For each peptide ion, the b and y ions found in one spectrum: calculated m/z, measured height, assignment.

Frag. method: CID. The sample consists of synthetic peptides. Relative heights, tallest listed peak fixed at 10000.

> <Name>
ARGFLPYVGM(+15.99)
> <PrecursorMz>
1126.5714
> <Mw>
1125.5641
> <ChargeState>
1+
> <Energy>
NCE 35
322.143   124 <y3>,
432.235   615 <b4>,
545.319   5161 <b5>,
582.259   5869 <y5>,
642.372   73 <b6>,
695.343   762 <y6>,
805.436   1119 <b7>,
842.412   164 <y7>,
899.433   579 <y8>,
904.504   1991 <b8>,
961.525   10000 <b9>,
1055.534   70 <y9>

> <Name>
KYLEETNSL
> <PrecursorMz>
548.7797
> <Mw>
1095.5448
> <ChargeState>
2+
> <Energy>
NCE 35
219.134   3042 <y2>,
292.166   1038 <b2>,
332.171   36 <b5^2+>,
333.177   1548 <y3>,
405.250   5928 <b3>,
434.225   4468 <y4>,
439.716   287 <b7^2+>,
483.232   10000 <b8^2+>,
534.292   6489 <b4>,
563.267   3210 <y5>,
663.335   9502 <b5>,
692.310   4355 <y6>,
764.383   4727 <b6>,
805.394   1229 <y7>,
878.425   7026 <b7>,
965.457   8481 <b8>,
968.457   166 <y8>

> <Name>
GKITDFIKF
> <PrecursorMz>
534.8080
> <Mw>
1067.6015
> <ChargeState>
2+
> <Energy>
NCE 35
166.086   709 <y1>,
186.124   2583 <b2>,
258.145   31 <b5^2+>,
294.181   3237 <y2>,
299.208   2131 <b3>,
335.184   17 <y5^2+>,
388.221   101 <b7^2+>,
400.255   1171 <b4>,
407.265   656 <y3>,
442.250   170 <y7^2+>,
452.269   849 <b8^2+>,
506.297   523 <y8^2+>,
515.282   4109 <b5>,
554.334   3662 <y4>,
662.351   1088 <b6>,
669.361   1775 <y5>,
770.408   6211 <y6>,
775.435   10000 <b7>,
883.492   7441 <y7>,
903.530   2252 <b8>

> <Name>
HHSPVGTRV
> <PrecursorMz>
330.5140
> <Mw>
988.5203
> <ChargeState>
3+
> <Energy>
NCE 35
118.086   24 <y1>,
138.066   21 <b2^2+>,
181.582   170 <b3^2+>,
188.121   19 <y3^2+>,
230.109   506 <b4^2+>,
274.187   46 <y2>,
275.125   828 <b2>,
279.643   4060 <b5^2+>,
308.154   415 <b6^2+>,
314.692   5317 <y6^2+>,
358.208   865 <y7^2+>,
358.677   865 <b7^2+>,
362.157   773 <b3>,
375.235   381 <y3>,
426.738   43 <y8^2+>,
432.257   10000 <y4>,
436.728   177 <b8^2+>,
459.210   289 <b4>,
531.325   616 <y5>,
558.278   132 <b5>,
615.300   5 <b6>,
628.378   137 <y6>,
715.410   1 <y7>

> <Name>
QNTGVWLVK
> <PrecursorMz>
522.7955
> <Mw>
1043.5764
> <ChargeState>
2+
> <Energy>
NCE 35
147.113   143 <y1>,
243.109   1113 <b2>,
246.181   1368 <y2>,
273.176   103 <y4^2+>,
322.710   179 <y5^2+>,
344.156   189 <b3>,
351.221   35 <y6^2+>,
359.265   2246 <y3>,
401.178   264 <b4>,
401.745   775 <y7^2+>,
458.766   187 <y8^2+>,
500.246   289 <b5>,
545.345   10000 <y4>,
644.413   880 <y5>,
686.326   253 <b6>,
701.434   2311 <y6>,
799.410   258 <b7>,
802.482   1851 <y7>,
898.478   764 <b8>,
916.525   155 <y8>

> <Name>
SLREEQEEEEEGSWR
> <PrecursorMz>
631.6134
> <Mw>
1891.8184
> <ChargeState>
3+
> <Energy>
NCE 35
175.119   2 <y1>,
179.116   5 <b3^2+>,
181.103   11 <y2^2+>,
201.123   85 <b2>,
224.619   35 <y3^2+>,
253.130   39 <y4^2+>,
308.158   31 <b5^2+>,
317.651   140 <y5^2+>,
357.224   579 <b3>,
361.198   1582 <y2>,
372.188   369 <b6^2+>,
382.172   358 <y6^2+>,
436.709   891 <b7^2+>,
446.693   311 <y7^2+>,
448.230   1838 <y3>,
486.267   453 <b4>,
501.230   2776 <b8^2+>,
505.252   9116 <y4>,
511.215   367 <y8^2+>,
565.752   5093 <b9^2+>,
575.736   433 <y9^2+>,
615.310   1120 <b5>,
634.294   108 <y5>,
639.765   149 <y10^2+>,
694.794   10000 <b11^2+>,
704.287   124 <y11^2+>,
723.305   2469 <b12^2+>,
743.368   1543 <b6>,
763.337   3530 <y6>,
766.821   1686 <b13^2+>,
768.808   177 <y12^2+>,
846.858   572 <y13^2+>,
859.861   382 <b14^2+>,
872.411   1669 <b7>,
892.380   1946 <y7>,
903.400   111 <y14^2+>,
1001.453   1823 <b8>,
1021.422   577 <y8>,
1130.496   977 <b9>,
1150.465   166 <y9>,
1259.539   208 <b10>,
1388.581   9 <b11>,
1532.635   3 <b13>

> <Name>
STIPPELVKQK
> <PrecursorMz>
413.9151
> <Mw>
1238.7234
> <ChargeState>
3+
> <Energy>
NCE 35
138.089   3 <y2^2+>,
147.113   92 <y1>,
189.087   981 <b2>,
202.137   14 <y3^2+>,
251.671   54 <y4^2+>,
275.171   37 <y2>,
302.171   257 <b3>,
308.213   285 <y5^2+>,
372.734   46 <y6^2+>,
399.224   199 <b4>,
403.266   154 <y3>,
421.261   110 <y7^2+>,
469.787   10000 <y8^2+>,
483.287   53 <b9^2+>,
496.277   58 <b5>,
502.335   107 <y4>,
526.329   6997 <y9^2+>,
547.316   216 <b10^2+>,
576.853   166 <y10^2+>,
615.419   61 <y5>,
625.319   24 <b6>,
744.461   10 <y6>,
841.514   51 <y7>,
938.567   6 <y8>,
965.567   10 <b9>

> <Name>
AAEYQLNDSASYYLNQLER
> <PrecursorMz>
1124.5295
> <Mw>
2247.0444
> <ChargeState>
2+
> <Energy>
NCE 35
417.246   956 <y3>,
435.187   370 <b4>,
545.304   1055 <y4>,
563.246   588 <b5>,
593.299   161 <y9^2+>,
628.817   247 <y10^2+>,
659.347   5107 <y5>,
672.333   203 <y11^2+>,
676.330   1414 <b6>,
729.847   151 <y12^2+>,
772.431   6050 <y6>,
790.373   570 <b7>,
843.410   387 <y14^2+>,
905.400   1793 <b8>,
907.439   666 <y15^2+>,
935.495   10000 <y7>,
988.971   2003 <y16^2+>,
992.432   1012 <b9>,
1053.492   511 <y17^2+>,
1063.469   2590 <b10>,
1098.558   3818 <y8>,
1150.501   756 <b11>,
1185.590   5781 <y9>,
1256.627   2323 <y10>,
1313.564   2059 <b12>,
1343.659   2554 <y11>,
1458.686   2681 <y12>,
1476.628   1458 <b13>,
1572.729   3672 <y13>,
1589.712   1215 <b14>,
1685.813   2064 <y14>,
1703.755   589 <b15>,
1813.871   423 <y15>,
1831.813   543 <b16>,
1944.897   476 <b17>,
1976.935   29 <y16>

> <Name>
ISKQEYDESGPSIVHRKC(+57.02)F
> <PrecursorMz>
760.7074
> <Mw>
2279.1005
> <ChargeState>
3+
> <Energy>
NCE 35
229.142   4 <b4^2+>,
305.660   27 <y4^2+>,
326.117   497 <y2>,
329.218   360 <b3>,
374.190   332 <y5^2+>,
375.195   38 <b6^2+>,
423.724   448 <y6^2+>,
454.212   297 <y3>,
457.277   1029 <b4>,
480.266   198 <y7^2+>,
497.230   40 <b8^2+>,
523.782   68 <y8^2+>,
540.746   30 <b9^2+>,
569.257   201 <b10^2+>,
572.308   818 <y9^2+>,
586.320   572 <b5>,
600.819   994 <y10^2+>,
610.313   1189 <y4>,
644.335   2643 <y11^2+>,
661.299   164 <b12^2+>,
708.856   4788 <y12^2+>,
717.841   713 <b13^2+>,
747.372   1680 <y5>,
749.383   1188 <b6>,
766.370   550 <y13^2+>,
767.375   117 <b14^2+>,
835.905   424 <b15^2+>,
846.440   2167 <y6>,
847.901   7329 <y14^2+>,
864.410   1119 <b7>,
912.423   10000 <y15^2+>,
913.955   952 <b16^2+>,
959.524   1194 <y7>,
976.452   8967 <y16^2+>,
978.003   2515 <b17^2+>,
993.452   468 <b8>,
1040.500   2713 <y17^2+>,
1046.556   290 <y8>,
1058.018   59 <b18^2+>,
1080.484   357 <b9>,
1084.016   1667 <y18^2+>,
1137.506   302 <b10>,
1143.609   314 <y9>,
1200.631   177 <y10>,
1234.559   65 <b11>,
1287.663   183 <y11>,
1321.591   71 <b12>,
1416.705   217 <y12>,
1434.675   109 <b13>,
1531.732   34 <y13>,
1533.743   117 <b14>,
1694.796   6 <y14>

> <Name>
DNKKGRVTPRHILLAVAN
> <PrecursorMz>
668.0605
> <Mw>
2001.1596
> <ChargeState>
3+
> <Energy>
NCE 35
204.098   283 <y2>,
230.077   267 <b2>,
272.148   70 <b5^2+>,
303.166   170 <y3>,
350.198   92 <b6^2+>,
358.172   239 <b3>,
374.203   334 <y4>,
399.733   94 <b7^2+>,
425.761   164 <y8^2+>,
450.257   310 <b8^2+>,
486.267   107 <b4>,
487.287   292 <y5>,
503.811   184 <y9^2+>,
543.289   585 <b5>,
552.338   237 <y10^2+>,
600.372   6306 <y6>,
602.862   926 <y11^2+>,
645.363   851 <b11^2+>,
699.390   205 <b6>,
701.905   381 <b12^2+>,
713.456   139 <y7>,
730.446   308 <y13^2+>,
758.447   922 <b13^2+>,
758.957   1436 <y14^2+>,
798.458   666 <b7>,
814.989   1131 <b14^2+>,
823.005   1194 <y15^2+>,
850.508   6701 <b15^2+>,
850.515   6701 <y8>,
900.042   10000 <b16^2+>,
935.560   9233 <b17^2+>,
996.559   91 <b9>,
1006.616   81 <y9>,
1103.668   36 <y10>,
1152.660   94 <b10>,
1204.716   56 <y11>,
1402.803   30 <b12>

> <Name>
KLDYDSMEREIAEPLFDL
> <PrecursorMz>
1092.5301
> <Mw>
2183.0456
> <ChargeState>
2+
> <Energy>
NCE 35
357.213   285 <b3>,
394.197   314 <y3>,
507.281   114 <y4>,
520.277   119 <b4>,
569.763   27 <b9^2+>,
601.824   19 <y10^2+>,
604.334   5918 <y5>,
634.285   72 <b10^2+>,
635.304   1088 <b5>,
666.346   31 <y11^2+>,
690.827   122 <b11^2+>,
722.336   80 <b6>,
726.345   305 <b12^2+>,
733.377   613 <y6>,
775.382   83 <y13^2+>,
790.867   1416 <b13^2+>,
804.414   301 <y7>,
839.393   1145 <b14^2+>,
853.376   191 <b7>,
895.935   3604 <b15^2+>,
914.427   52 <y15^2+>,
917.498   160 <y8>,
969.469   5654 <b16^2+>,
971.941   235 <y16^2+>,
982.419   554 <b8>,
1026.983   8931 <b17^2+>,
1028.483   488 <y17^2+>,
1046.540   112 <y9>,
1138.520   341 <b9>,
1202.642   722 <y10>,
1267.562   529 <b10>,
1331.684   369 <y11>,
1380.646   2471 <b11>,
1451.683   2742 <b12>,
1462.725   210 <y12>,
1549.757   1431 <y13>,
1580.726   10000 <b13>,
1664.784   255 <y14>,
1677.779   43 <b14>,
1790.863   122 <b15>,
1827.847   526 <y15>,
1937.931   16 <b16>,
1942.874   177 <y16>

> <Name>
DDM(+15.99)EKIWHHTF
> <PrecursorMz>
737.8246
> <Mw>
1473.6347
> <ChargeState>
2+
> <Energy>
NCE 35
231.061   50 <b2>,
267.134   537 <y2>,
318.121   35 <b5^2+>,
378.097   779 <b3>,
404.193   3081 <y3>,
484.759   247 <y7^2+>,
507.139   1603 <b4>,
536.232   214 <b8^2+>,
541.252   2242 <y4>,
549.280   202 <y8^2+>,
604.761   6895 <b9^2+>,
622.798   8071 <y9^2+>,
635.234   573 <b5>,
655.285   10000 <b10^2+>,
680.311   5811 <y10^2+>,
727.331   2399 <y5>,
748.318   1958 <b6>,
840.415   2727 <y6>,
934.398   3181 <b7>,
968.510   1602 <y7>,
1071.456   6001 <b8>,
1097.553   622 <y8>,
1208.515   917 <b9>,
1244.588   4 <y9>,
1309.563   16 <b10>

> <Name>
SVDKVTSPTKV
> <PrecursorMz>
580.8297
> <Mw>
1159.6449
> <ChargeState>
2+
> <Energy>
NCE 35
187.108   516 <b2>,
246.181   1174 <y2>,
265.153   15 <b5^2+>,
266.160   16 <y5^2+>,
302.135   500 <b3>,
347.229   340 <y3>,
359.193   16 <b7^2+>,
366.219   9 <y7^2+>,
407.719   26 <b8^2+>,
430.230   2465 <b4>,
430.266   2465 <y8^2+>,
444.282   2983 <y4>,
458.243   88 <b9^2+>,
487.779   3962 <y9^2+>,
522.290   522 <b10^2+>,
529.298   3511 <b5>,
531.314   10000 <y5>,
537.314   479 <y10^2+>,
630.346   2969 <b6>,
632.361   5225 <y6>,
717.378   2280 <b7>,
731.430   4211 <y7>,
814.430   311 <b8>,
859.525   1144 <y8>,
915.478   3030 <b9>,
974.552   2534 <y9>,
1043.573   280 <b10>,
1073.620   14 <y10>

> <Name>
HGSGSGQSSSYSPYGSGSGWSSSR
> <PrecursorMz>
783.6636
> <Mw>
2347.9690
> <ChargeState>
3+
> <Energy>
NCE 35
242.101   22 <b6^2+>,
262.151   906 <y2>,
282.120   67 <b3>,
311.651   55 <y5^2+>,
339.141   154 <b4>,
349.183   1367 <y3>,
393.162   104 <b9^2+>,
412.188   233 <y8^2+>,
426.173   238 <b5>,
436.215   4331 <y4>,
483.195   263 <b6>,
484.215   1960 <y10^2+>,
518.210   537 <b11^2+>,
561.726   5049 <b12^2+>,
565.747   305 <y11^2+>,
610.252   1216 <b13^2+>,
611.253   1444 <b7>,
614.273   10000 <y12^2+>,
622.294   1919 <y5>,
657.789   5029 <y13^2+>,
679.316   2925 <y6>,
691.784   2551 <b14^2+>,
698.285   1069 <b8>,
720.295   2002 <b15^2+>,
739.321   2759 <y14^2+>,
763.811   4485 <b16^2+>,
766.348   8169 <y7>,
792.321   612 <b17^2+>,
823.369   3933 <y8>,
826.353   1383 <y16^2+>,
835.838   2510 <b18^2+>,
864.348   1887 <b19^2+>,
869.869   565 <y17^2+>,
872.349   1136 <b10>,
910.401   1643 <y9>,
957.388   6221 <b20^2+>,
962.409   56 <y19^2+>,
967.423   4216 <y10>,
1000.904   3071 <b21^2+>,
1005.925   57 <y20^2+>,
1034.436   62 <y21^2+>,
1035.413   4919 <b11>,
1044.420   1431 <b22^2+>,
1077.952   145 <y22^2+>,
1087.936   273 <b23^2+>,
1106.462   57 <y23^2+>,
1122.445   4805 <b12>,
1130.486   897 <y11>,
1227.539   4666 <y12>,
1314.571   2047 <y13>,
1382.561   912 <b14>,
1439.582   63 <b15>,
1477.634   106 <y14>,
1564.666   236 <y15>,
1583.636   34 <b17>,
1651.698   31 <y16>,
1670.668   41 <b18>,
1727.689   44 <b19>